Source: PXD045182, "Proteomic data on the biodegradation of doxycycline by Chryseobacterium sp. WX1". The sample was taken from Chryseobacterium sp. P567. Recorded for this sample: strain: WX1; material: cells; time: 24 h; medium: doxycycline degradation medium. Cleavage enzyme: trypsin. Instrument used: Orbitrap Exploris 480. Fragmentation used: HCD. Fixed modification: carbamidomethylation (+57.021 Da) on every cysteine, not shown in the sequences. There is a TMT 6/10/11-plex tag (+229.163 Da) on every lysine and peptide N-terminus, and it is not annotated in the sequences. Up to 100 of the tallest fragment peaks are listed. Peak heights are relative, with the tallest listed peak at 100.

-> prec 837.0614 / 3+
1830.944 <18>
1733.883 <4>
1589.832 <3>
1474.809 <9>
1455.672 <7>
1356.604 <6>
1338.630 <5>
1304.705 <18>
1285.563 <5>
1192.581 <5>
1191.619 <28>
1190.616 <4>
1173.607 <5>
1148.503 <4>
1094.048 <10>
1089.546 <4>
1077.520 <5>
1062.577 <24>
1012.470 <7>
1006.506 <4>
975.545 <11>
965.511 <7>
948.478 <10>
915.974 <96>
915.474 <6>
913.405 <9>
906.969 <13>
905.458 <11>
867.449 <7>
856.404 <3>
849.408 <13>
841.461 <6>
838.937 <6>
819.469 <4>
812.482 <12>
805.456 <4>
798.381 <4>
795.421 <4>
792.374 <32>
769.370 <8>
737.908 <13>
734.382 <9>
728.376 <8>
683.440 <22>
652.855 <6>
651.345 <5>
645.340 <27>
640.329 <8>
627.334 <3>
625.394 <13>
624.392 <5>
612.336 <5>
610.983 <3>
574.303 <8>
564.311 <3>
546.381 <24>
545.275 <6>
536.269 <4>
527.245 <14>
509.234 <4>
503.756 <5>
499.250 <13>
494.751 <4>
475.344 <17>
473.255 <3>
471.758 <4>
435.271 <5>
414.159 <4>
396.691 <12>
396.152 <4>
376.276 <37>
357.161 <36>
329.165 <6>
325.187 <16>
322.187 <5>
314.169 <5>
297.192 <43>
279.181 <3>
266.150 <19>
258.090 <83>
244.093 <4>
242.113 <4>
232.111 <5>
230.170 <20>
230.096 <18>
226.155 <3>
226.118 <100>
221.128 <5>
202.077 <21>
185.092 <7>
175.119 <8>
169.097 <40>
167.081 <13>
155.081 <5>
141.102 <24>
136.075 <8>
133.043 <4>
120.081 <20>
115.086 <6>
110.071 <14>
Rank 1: NETAM(ox)LTTFNEVDM(ox)SEIFR
Estimated confidence: high
Monoisotopic mass: 2508.1715 Da
Precursor mass error: -3.6 ppm
Explained intensity: 19%
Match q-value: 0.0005
Measured neutral mass: 2508.162 Da
Order taken from the database: N1-E2, T8-E11
Fragment assignments: imm. F at 120.081 | y1 at 175.119 | tag ion at 230.170 | y2 at 322.187 | y3 at 435.271 | b2 at 473.255 | y4 at 564.311 | b3 at 574.303 | b4-H2O at 627.334 | b4 at 645.340 | y5 at 651.345 | b5-CH4SO at 728.376 | y6-CH4SO at 734.382 | b5 at 792.374 | y6 at 798.381 | b6-CH4SO at 841.461 | y7-CH4SO at 849.408 | b6 at 905.458 | y7 at 913.405 | y8-CH4SO at 948.478 | b7 at 1006.506 | y8 at 1012.470 | y9-CH4SO at 1077.520 | b8-H2O at 1089.546 | b9-CH4SO at 1190.616 | y11-CH4SO at 1338.630